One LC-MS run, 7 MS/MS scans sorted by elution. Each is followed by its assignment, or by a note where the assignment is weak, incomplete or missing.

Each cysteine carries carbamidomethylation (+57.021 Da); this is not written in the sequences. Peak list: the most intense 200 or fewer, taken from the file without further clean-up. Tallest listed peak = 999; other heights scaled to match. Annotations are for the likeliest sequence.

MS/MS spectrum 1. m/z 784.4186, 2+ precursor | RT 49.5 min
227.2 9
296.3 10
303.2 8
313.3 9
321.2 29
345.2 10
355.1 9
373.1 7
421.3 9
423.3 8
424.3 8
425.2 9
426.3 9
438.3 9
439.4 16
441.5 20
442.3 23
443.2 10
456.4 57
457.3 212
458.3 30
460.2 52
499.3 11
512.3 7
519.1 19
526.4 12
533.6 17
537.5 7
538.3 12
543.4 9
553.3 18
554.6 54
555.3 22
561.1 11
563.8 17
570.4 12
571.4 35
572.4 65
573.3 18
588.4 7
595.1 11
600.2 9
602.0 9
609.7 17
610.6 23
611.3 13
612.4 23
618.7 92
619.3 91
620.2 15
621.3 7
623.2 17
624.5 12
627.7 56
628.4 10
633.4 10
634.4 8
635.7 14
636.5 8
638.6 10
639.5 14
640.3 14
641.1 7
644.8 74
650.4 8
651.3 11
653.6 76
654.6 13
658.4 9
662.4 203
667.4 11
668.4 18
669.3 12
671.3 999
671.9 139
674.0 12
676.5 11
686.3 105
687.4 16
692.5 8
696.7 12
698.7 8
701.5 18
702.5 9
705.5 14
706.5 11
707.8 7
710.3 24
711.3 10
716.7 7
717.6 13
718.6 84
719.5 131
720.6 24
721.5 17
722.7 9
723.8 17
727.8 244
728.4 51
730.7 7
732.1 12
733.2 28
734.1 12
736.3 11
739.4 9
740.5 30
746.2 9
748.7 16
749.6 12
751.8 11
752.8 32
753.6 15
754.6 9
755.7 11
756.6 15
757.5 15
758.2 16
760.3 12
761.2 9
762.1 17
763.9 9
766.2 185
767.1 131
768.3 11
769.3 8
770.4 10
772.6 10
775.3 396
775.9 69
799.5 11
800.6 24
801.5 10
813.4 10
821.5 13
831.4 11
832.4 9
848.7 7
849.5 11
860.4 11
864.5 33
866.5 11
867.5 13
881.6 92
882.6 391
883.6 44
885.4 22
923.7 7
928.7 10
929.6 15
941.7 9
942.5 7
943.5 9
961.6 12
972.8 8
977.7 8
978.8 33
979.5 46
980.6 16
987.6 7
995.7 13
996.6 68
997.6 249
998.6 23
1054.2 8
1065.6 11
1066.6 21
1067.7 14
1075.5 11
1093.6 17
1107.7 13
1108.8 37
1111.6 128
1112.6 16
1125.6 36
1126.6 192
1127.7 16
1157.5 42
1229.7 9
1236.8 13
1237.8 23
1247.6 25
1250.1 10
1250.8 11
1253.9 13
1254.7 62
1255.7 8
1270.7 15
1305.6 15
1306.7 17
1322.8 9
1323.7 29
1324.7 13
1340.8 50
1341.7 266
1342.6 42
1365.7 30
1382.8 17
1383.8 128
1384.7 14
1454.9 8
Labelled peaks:
mz,ion
321.2,y2
457.3,y3
572.4,y4
719.5,y5
882.6,y6
997.6,y7
1126.6,y8
1254.7,y9
1341.7,y10
671.3,y10 2+
727.8,y11 2+
442.3,b4
571.4,b5
686.3,b6
996.6,b8
1111.6,b9
1247.6,b10
1383.8,b11
864.5,y6-H2O
1108.8,y8-H2O
1323.7,y10-H2O
662.4,y10-H2O 2+
1365.7,b11-H2O
775.3,precursor-H2O 2+
458.3,y3 isotope
573.3,y4 isotope
687.4,b6 isotope
720.6,y5 isotope
883.6,y6 isotope
998.6,y7 isotope
1112.6,b9 isotope
1127.7,y8 isotope
1255.7,y9 isotope
1324.7,y10-H2O isotope
1342.6,y10 isotope
1384.7,b11 isotope
ID: ILSQEDYFDK[Label:13C(6)15N(2)]K[Label:13C(6)15N(2)]R[Label:13C(6)15N(4)] [0.99]
Formula: C51[13C]18H108N10[15N]8O22 | Precursor error: -1.6 ppm | Backbone bonds with an ion: 11 of 11 | Stretches of unproven order: none

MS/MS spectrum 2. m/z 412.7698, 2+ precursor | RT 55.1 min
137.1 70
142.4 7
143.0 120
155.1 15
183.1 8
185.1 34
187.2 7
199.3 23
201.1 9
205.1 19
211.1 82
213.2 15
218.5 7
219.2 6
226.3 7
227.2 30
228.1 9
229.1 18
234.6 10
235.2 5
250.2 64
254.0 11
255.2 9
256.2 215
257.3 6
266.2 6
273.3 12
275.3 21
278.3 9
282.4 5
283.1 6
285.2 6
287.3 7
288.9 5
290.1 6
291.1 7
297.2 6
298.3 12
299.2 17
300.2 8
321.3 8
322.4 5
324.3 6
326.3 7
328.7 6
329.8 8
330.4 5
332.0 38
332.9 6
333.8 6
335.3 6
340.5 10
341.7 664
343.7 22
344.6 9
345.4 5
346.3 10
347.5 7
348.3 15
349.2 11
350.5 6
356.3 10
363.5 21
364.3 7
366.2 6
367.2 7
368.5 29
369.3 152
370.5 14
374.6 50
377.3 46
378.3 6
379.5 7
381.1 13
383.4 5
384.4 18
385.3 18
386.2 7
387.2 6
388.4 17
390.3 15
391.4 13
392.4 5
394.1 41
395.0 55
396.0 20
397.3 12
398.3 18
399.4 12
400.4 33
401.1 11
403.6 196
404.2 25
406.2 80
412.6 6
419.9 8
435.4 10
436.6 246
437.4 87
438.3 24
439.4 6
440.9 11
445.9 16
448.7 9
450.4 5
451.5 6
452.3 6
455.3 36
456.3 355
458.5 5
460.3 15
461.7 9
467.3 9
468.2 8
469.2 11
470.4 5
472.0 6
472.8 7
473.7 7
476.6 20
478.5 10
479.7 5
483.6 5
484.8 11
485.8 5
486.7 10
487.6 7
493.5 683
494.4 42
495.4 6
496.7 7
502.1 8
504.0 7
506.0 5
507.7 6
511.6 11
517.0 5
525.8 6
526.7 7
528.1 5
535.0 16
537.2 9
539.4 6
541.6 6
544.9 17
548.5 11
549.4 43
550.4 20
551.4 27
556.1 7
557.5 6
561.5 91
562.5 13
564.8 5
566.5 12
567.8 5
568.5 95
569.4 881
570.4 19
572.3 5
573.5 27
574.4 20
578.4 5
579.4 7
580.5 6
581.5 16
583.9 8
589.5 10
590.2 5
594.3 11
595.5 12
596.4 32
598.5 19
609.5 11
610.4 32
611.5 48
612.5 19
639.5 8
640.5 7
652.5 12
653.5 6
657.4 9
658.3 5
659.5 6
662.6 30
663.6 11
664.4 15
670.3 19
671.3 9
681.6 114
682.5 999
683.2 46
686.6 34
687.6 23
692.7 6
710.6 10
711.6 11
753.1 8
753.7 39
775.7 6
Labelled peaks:
mz,ion
456.3,y4
569.4,y5
682.5,y6
341.7,y6 2+
377.3,y7 2+
143.0,b2
137.1,y1-H2O
256.2,y2 or b3
369.3,y3 or b4
403.6,precursor-H2O 2+
570.4,y5 isotope
ID: AAIISLTK[Label:13C(6)15N(2)] [0.99]
Formula: C31[13C]6H69N7[15N]2O11 | Precursor error: -1.0 ppm | Backbone bonds with an ion: 4 of 7 | Stretches of unproven order: S5-K8

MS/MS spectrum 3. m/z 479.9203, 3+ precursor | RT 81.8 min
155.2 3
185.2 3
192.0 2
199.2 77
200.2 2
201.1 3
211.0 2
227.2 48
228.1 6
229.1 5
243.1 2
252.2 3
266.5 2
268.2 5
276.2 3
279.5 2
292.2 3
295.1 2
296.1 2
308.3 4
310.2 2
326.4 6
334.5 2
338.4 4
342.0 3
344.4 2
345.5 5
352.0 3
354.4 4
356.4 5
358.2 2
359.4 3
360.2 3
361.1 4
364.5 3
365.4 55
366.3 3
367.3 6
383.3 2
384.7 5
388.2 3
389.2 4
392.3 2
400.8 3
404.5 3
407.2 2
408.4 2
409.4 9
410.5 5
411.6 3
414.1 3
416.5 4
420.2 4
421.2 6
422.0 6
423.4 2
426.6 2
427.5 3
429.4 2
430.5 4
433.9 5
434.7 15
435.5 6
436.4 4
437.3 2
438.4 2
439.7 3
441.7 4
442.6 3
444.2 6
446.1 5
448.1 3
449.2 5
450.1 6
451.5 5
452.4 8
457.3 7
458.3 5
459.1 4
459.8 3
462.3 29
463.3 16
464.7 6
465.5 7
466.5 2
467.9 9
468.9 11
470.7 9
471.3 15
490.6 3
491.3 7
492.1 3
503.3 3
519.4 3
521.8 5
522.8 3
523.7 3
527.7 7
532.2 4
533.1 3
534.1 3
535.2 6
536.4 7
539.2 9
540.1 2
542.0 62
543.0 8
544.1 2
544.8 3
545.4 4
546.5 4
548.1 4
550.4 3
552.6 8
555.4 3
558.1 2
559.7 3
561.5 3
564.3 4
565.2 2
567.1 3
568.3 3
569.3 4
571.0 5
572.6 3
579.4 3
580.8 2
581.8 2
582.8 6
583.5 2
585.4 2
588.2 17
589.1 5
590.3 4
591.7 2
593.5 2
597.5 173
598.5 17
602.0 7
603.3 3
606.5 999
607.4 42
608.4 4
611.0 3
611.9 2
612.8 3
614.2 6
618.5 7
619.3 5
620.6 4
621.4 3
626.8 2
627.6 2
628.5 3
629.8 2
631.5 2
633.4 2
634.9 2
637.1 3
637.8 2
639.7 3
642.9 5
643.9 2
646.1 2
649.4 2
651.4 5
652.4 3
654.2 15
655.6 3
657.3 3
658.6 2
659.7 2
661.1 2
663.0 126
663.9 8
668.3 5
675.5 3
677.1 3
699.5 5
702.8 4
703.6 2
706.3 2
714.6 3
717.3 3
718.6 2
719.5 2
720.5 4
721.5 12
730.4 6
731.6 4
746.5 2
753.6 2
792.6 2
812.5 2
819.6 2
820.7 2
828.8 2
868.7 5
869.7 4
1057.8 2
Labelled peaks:
mz,ion
542.0,y9 2+
606.5,y10 2+
663.0,y11 2+
227.2,b2
597.5,y10-H2O 2+
199.2,a2
ID: LIETLFGEDQHK[Label:13C(6)15N(2)] [0.90]
Formula: C58[13C]6H100N14[15N]2O21 | Precursor error: -0.0 ppm | Backbone bonds with an ion: 3 of 11 | Stretches of unproven order: T4-K12

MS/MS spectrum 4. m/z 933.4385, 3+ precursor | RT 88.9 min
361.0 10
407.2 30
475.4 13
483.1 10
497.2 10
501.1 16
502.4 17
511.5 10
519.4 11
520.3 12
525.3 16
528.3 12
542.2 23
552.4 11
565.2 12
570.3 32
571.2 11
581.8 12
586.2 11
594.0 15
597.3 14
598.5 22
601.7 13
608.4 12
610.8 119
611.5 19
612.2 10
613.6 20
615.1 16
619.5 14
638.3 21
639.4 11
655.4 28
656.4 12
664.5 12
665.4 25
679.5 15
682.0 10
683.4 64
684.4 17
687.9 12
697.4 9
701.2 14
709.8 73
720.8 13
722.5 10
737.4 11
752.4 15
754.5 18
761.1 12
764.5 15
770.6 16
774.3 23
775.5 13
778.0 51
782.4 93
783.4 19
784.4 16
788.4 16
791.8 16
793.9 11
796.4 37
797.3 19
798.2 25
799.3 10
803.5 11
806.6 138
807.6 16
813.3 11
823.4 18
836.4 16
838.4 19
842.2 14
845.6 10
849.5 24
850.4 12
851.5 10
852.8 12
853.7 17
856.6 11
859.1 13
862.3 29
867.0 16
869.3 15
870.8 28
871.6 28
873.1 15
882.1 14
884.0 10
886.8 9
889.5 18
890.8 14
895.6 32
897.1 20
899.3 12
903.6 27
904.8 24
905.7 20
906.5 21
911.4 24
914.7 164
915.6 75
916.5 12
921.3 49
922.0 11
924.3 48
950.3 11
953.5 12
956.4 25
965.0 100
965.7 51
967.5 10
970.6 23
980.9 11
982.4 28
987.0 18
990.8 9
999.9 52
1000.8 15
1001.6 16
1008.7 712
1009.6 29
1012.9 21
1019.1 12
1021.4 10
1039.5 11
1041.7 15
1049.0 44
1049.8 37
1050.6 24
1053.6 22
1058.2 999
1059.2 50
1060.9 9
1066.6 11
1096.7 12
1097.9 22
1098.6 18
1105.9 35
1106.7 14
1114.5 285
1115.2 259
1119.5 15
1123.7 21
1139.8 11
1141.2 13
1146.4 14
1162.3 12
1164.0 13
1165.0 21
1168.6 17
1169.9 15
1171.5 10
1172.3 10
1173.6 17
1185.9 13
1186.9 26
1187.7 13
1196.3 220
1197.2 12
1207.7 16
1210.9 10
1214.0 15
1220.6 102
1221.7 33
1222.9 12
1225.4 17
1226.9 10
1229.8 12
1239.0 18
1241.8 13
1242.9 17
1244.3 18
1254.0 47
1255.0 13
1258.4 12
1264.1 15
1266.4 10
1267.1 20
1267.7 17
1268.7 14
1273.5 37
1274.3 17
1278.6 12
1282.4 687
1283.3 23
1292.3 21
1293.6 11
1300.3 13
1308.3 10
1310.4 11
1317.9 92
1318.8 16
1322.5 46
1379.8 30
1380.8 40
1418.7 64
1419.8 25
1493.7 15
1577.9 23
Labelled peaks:
mz,ion
911.4,y7
778.0,y13 2+
806.6,y14 2+
914.7,y16 2+
965.0,y17 2+
1058.2,y19 2+
1196.3,y21 2+
1282.4,y23 2+
1317.9,y24 2+
407.2,b4
570.3,b5
683.4,b6
970.6,b9
782.4,y6 or b7
1008.7,y18 2+ or b19 2+
1114.5,y20 2+ or y9-NH3
571.2,b5 isotope
684.4,b6 isotope
ID: YAGDYIVSTSEGKPTPGYESTNM[Oxidation]WK at M+1 [0.85]
Formula: C124H181N29O43S | Backbone bonds with an ion: 10 of 24 | Stretches of unproven order: G3-D4, V7-S8, S10-E11, K13-Y18, E19-K25

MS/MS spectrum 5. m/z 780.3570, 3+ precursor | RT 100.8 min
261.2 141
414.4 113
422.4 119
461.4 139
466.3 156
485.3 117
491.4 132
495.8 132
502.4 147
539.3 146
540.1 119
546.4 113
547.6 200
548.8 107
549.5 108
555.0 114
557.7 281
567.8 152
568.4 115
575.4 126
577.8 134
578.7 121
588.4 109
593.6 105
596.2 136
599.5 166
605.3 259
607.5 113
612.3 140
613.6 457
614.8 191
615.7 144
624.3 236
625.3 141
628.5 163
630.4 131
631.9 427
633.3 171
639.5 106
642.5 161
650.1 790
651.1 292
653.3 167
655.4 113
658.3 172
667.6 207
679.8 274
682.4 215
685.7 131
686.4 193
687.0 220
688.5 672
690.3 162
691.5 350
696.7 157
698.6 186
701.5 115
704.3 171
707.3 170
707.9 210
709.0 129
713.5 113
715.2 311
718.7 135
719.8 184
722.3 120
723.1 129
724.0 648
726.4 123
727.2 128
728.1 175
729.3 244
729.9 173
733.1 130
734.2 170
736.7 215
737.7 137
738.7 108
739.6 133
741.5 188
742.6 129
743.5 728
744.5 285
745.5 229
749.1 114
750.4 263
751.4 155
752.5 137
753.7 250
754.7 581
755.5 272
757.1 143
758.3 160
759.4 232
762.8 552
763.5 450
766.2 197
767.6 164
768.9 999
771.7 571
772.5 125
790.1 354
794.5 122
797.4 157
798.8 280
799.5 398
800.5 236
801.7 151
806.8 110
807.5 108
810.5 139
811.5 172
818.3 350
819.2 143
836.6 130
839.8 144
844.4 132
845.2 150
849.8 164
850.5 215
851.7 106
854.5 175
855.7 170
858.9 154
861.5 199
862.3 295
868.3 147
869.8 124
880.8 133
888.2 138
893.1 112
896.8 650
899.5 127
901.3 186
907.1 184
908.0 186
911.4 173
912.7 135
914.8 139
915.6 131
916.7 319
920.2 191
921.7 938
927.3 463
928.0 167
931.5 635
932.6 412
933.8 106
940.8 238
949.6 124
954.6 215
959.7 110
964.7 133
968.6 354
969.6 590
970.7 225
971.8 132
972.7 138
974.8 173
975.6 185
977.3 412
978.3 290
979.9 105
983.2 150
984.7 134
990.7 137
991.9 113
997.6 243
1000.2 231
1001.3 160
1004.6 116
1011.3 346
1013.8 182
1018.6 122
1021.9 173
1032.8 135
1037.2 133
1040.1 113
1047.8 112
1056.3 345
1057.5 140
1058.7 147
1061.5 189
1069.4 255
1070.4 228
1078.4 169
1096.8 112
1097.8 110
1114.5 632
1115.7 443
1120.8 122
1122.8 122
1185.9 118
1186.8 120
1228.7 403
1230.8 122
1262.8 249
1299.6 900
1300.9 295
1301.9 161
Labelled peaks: nothing assigned
ID: none found

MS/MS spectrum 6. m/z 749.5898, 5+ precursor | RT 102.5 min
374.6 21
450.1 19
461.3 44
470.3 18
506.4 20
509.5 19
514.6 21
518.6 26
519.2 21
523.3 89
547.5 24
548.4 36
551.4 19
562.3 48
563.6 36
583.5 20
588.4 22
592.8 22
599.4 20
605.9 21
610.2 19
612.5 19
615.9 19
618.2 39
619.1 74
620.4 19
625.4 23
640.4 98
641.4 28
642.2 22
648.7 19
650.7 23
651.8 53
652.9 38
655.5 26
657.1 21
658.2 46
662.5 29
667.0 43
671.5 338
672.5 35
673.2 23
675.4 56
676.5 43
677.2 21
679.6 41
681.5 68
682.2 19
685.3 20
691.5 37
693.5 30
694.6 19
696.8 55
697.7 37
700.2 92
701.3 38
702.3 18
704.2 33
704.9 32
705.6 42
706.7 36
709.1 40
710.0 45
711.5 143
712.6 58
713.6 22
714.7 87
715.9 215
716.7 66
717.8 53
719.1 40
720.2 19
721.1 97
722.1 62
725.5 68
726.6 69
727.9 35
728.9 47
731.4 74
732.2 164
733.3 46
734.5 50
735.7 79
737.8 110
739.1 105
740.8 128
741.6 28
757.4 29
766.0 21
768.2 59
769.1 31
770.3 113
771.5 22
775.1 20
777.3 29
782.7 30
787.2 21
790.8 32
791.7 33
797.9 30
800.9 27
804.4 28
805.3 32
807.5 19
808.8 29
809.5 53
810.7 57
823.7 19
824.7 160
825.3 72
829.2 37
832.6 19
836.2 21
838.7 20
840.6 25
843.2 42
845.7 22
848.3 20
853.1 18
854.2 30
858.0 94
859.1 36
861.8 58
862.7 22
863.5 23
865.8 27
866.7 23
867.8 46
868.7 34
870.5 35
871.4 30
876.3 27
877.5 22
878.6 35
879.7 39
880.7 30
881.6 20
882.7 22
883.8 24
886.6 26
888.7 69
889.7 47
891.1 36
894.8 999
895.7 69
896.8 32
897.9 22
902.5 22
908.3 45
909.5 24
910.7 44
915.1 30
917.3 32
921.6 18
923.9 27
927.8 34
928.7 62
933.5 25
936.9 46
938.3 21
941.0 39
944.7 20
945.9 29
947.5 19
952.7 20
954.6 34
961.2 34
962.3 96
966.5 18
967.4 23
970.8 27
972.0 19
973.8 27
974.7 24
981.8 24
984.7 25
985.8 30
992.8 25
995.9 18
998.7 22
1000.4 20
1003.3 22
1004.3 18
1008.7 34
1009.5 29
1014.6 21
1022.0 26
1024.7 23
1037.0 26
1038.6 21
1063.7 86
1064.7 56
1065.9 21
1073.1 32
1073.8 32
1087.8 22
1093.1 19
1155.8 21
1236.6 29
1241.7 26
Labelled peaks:
mz,ion
640.4,y6
711.5,y7
998.7,y10
715.9,y21 3+
824.7,y23 3+
894.8,y25 3+
1063.7,b9
641.4,y6 isotope
712.6,y7 isotope
1064.7,b9 isotope
ID: AK[Label:13C(6)15N(2)]ETFYITTPIYYPSGNLHIGHAYSTVAGDVIAR[Label:13C(6)15N(4)] [0.45]

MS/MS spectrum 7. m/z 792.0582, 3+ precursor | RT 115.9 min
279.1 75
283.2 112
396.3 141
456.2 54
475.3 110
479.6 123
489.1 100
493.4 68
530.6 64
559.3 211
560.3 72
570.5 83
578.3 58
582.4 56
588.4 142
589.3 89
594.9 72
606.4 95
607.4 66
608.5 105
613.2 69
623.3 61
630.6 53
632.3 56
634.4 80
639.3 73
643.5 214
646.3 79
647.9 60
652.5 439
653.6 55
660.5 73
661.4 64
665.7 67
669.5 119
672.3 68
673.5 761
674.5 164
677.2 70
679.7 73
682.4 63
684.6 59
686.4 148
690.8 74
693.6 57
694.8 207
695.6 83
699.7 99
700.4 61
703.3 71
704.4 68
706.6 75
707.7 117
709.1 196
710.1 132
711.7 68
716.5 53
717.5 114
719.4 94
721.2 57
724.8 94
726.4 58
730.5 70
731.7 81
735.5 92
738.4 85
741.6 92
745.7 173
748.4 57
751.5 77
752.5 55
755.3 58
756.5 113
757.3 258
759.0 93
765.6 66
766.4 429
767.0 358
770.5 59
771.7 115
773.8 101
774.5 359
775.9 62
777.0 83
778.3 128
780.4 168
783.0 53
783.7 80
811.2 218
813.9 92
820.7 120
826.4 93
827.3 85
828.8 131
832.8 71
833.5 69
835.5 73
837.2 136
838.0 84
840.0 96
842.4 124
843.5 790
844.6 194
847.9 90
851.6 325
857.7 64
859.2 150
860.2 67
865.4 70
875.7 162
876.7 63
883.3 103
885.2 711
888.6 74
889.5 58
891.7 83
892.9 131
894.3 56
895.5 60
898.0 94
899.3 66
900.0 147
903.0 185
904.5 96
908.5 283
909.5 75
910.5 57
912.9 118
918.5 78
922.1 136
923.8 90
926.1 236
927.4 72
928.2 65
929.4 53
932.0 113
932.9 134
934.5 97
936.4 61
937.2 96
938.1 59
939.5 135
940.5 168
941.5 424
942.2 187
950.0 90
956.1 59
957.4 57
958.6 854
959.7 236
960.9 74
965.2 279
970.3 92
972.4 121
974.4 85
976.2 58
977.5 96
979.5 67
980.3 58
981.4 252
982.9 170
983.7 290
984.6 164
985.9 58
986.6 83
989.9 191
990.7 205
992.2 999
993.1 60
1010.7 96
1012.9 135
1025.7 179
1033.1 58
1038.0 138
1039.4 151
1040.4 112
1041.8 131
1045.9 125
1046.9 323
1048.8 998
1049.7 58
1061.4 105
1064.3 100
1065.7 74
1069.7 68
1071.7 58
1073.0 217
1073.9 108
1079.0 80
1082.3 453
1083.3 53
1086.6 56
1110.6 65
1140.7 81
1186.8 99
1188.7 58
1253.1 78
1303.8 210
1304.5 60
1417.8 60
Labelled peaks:
mz,ion
283.2,y3
396.3,y4
559.3,y5
673.5,y6
843.5,y8
958.6,y9
1071.7,y10
1186.8,y11
694.8,y13 2+
820.7,y15 2+
885.2,y16 2+
941.5,y17 2+
992.2,y18 2+
1048.8,y19 2+
279.1,b2
493.4,b4
606.4,b5
735.5,b6
986.6,b8
1188.7,b10
1303.8,b11
652.5,b11 2+
709.1,b12 2+
766.4,b13 2+
851.6,b15 2+
908.5,b16 2+
989.9,b17 2+
1046.9,b18 2+
1082.3,b19 2+
475.3,b4-H2O
560.3,y5 isotope
674.5,y6 isotope
844.6,y8 isotope
959.7,y9 isotope
ID: YDITIEK[Label:13C(6)15N(2)]DSDDLDGLNYLAGK[Label:13C(6)15N(2)] [0.99]
Formula: C91[13C]12H160N20[15N]4O39 | Precursor error: -1.3 ppm | Backbone bonds with an ion: 15 of 20 | Stretches of unproven order: Y1-D2, K7-D8, S9-D10, G14-L15, G20-K21

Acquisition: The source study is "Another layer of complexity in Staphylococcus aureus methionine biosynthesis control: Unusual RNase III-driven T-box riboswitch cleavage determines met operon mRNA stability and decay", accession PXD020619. The analysed material came from Staphylococcus aureus subsp. aureus str. Newman. Protein cleavage by trypsin. The spectra were recorded with CID fragmentation. Fragments were measured at unit resolution, so match them within 0.5 m/z.